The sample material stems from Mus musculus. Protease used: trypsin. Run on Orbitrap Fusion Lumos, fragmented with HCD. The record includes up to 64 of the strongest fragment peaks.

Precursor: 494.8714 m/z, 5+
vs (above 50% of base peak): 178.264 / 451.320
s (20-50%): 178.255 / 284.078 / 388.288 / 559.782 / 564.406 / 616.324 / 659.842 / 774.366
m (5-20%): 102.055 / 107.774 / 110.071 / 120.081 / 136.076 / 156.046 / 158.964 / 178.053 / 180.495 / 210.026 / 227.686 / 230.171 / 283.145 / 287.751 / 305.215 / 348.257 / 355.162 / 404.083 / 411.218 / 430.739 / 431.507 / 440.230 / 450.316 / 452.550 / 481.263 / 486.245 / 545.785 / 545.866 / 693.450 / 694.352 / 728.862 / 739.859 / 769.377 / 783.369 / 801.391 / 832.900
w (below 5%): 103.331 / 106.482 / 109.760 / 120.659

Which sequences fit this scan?
[TMTpro]-HFRDEELSC[Carbamidomethyl]SVLELK[TMTpro] 0.99

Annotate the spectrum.
102.06 imm(E)
110.07 imm(H)
120.08 imm(F)
305.22 cleaved tag
411.22 b7+++
430.74 b4++
440.23 b8+++
451.32 y1+
559.78 b6++
564.41 y2+
616.32 b7++
659.84 b8++
693.45 y3+
739.86 b9++
774.37 b10-H2O++
783.37 b10++
832.90 b11++